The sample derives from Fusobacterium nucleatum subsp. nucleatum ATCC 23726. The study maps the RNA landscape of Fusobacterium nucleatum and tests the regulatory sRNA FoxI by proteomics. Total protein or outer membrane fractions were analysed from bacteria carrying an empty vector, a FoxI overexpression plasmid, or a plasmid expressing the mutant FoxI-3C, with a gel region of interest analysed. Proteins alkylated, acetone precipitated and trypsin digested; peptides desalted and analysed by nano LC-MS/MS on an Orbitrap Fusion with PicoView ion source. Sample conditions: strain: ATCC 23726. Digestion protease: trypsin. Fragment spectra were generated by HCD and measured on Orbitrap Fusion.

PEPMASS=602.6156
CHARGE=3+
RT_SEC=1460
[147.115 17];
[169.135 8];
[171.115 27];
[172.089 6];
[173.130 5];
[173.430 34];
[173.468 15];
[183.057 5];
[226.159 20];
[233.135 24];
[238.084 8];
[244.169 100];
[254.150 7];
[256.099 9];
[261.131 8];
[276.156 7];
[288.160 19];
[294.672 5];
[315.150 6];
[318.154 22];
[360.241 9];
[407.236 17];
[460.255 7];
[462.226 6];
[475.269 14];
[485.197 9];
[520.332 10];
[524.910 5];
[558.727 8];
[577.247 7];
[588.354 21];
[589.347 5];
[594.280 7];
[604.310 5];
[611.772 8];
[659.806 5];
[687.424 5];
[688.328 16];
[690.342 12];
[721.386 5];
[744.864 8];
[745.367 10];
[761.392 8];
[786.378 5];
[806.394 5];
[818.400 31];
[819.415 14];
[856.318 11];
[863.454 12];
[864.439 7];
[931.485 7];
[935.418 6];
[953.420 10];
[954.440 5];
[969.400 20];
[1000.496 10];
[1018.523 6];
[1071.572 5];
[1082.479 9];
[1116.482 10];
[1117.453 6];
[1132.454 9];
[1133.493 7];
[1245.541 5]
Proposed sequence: GLM(ox)LGSC(cam)AHNNDIYPK
Match confidence: high, 90%
Mods: oxidation on M3 and carbamidomethylation on C7
Elemental formula: C76H120N22O25S2
Precursor error: +0.7 ppm
Bond coverage: 7 of 15
Source protein: Metallo-beta-lactamase domain protein (fprA, D5RFV7)
Position in protein: 307-322
Fragment ions: 147.115 -> y1 | 244.169 -> y2 | 407.236 -> y3 | 1000.496 -> y8 | 659.806 -> y11 2+ | 744.864 -> y13 2+ | 171.115 -> b2 | 318.154 -> b3 | 226.159 -> y2-H2O | 577.247 -> b11-H2O 2+ | 745.367 -> y13 2+ iso1